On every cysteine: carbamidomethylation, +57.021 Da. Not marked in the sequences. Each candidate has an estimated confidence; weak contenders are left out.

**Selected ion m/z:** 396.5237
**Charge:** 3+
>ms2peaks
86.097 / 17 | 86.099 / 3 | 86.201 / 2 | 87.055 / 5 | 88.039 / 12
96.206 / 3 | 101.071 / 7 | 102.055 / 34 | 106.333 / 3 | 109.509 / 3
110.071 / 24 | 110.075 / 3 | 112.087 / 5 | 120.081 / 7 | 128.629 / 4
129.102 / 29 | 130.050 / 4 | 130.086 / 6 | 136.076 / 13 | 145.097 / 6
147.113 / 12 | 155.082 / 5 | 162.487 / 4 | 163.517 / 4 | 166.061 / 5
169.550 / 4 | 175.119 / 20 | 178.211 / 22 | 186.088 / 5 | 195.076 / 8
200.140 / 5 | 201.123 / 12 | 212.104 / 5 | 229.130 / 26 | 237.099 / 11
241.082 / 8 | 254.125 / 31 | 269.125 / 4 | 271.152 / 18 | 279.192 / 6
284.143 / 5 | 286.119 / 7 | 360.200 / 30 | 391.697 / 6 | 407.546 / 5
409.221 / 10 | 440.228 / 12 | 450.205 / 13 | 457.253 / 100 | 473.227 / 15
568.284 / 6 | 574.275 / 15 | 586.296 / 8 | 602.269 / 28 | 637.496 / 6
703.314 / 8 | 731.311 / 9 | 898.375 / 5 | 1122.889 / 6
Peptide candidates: no confident match
Neutral mass: 1186.549 Da

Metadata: The sample derives from Borreliella burgdorferi. Recorded for this sample: run type: fraction series; strain: B31-5A4; extract: total proteome, high pH reversed-phase fractionation; fraction: fraction 7.